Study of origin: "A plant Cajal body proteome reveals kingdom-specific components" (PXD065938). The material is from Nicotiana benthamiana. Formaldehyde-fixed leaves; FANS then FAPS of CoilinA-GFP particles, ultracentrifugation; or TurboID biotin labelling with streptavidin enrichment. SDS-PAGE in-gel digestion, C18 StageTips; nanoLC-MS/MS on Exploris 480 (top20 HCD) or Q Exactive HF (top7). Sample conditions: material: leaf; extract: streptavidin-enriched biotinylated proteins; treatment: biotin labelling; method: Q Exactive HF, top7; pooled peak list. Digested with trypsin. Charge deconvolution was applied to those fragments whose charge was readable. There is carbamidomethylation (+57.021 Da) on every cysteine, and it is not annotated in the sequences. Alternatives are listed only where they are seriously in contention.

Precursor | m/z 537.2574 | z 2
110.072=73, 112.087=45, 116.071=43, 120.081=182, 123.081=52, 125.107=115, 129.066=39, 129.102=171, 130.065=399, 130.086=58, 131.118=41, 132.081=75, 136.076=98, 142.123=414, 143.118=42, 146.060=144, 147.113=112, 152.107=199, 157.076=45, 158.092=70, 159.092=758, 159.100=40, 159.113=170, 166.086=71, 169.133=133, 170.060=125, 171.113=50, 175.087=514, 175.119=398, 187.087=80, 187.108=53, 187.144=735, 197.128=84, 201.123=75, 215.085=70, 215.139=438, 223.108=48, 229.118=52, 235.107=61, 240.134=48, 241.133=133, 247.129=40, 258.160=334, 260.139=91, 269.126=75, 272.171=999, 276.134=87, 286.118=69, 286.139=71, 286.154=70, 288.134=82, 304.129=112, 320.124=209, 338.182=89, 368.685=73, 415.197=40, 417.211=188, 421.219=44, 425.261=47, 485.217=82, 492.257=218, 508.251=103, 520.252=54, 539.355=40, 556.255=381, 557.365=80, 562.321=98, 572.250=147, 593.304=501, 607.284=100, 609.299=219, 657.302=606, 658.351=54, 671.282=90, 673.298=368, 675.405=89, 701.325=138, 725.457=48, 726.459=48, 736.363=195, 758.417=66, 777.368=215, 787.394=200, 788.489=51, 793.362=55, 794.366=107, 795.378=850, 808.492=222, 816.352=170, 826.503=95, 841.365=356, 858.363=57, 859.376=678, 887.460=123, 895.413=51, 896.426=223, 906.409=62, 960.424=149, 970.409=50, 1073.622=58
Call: LTW[+15.9949]TAM[+15.9949]YR, strong, 90%
Mods: oxidation on W3 and oxidation on M6
Calculated mass: 1072.5012 Da
Mass error: -0.9 ppm
Intensity explained: 42%
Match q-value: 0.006
Precursor neutral mass: 1072.500 Da
Order not fixed by the main ion series: none
Peak labels: 112.087 (imm R-NH3), 136.076 (imm Y), 158.092 (y1-NH3), 159.092 (imm W), 175.119 (y1), 187.144 (a2), 197.128 (b2-H2O), 215.139 (b2), 338.182 (y2), 417.211 (b3), 421.219 (y3-CH4SO), 485.217 (y3), 492.257 (y4-CH4SO), 556.255 (y4), 593.304 (y5-CH4SO), 657.302 (y5), 795.378 (y6-CH4SO), 841.365 (y6-H2O), 859.376 (y6), 896.426 (y7-CH4SO), 960.424 (y7)